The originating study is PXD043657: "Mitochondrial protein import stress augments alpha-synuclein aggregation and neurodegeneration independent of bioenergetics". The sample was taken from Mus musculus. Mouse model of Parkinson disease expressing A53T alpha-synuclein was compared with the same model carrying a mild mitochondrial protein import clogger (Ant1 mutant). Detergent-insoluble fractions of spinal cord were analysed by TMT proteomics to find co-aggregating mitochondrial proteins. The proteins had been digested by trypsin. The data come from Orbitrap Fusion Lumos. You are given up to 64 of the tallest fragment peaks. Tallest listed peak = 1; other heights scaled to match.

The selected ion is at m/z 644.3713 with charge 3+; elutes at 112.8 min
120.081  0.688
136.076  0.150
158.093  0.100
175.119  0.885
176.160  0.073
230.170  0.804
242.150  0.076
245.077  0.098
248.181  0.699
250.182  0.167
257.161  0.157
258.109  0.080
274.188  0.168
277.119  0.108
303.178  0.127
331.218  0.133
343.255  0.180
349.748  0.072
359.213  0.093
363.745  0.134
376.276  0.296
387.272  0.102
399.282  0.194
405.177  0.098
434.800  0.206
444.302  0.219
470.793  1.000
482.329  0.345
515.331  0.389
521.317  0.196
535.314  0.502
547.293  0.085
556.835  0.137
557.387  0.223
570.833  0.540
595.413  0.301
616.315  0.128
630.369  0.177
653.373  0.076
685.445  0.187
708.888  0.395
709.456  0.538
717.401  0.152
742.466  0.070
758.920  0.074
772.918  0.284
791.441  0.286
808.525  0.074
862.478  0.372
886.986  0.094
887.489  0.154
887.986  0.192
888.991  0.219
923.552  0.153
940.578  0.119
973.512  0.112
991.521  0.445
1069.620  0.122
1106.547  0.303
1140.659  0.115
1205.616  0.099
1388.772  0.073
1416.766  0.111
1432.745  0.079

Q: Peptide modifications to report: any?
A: Yes, it bears a TMT 6/10/11-plex tag on the N-terminus.

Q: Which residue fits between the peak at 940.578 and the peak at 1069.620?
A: The spacing comes out at 129.042. That corresponds to glutamate (E), residue mass 129.043.

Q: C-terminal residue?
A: The residue is arginine (R).

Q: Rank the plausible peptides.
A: [TMT6plex]-LRLNVDEAFEQLVR
Reliability: confident, 99%
Other contenders: n/a

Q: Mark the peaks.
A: 120.081 imm F; 158.093 y1-NH3; 175.119 y1; 230.170 intact tag; 242.150 int. QL; 245.077 int. DE; 250.182 b2++; 257.161 y2-NH3; 258.109 int. EQ; 274.188 y2; 277.119 int. FE; 343.255 b1; 363.745 b4++; 387.272 y3; 405.177 int. FEQ; 470.793 b6++; 482.329 b2-NH3; 515.331 y4; 535.314 b7++; 570.833 b8++; 595.413 b3-NH3; 708.888 b10++; 709.456 b4-NH3; 772.918 b11++; 791.441 y6; 808.525 b5-NH3; 862.478 y7; 923.552 b6-NH3; 940.578 b6; 973.512 y8-H2O; 991.521 y8; 1069.620 b7; 1106.547 y9; 1140.659 b8; 1205.616 y10; 1388.772 a10; 1416.766 b10; 1432.745 y12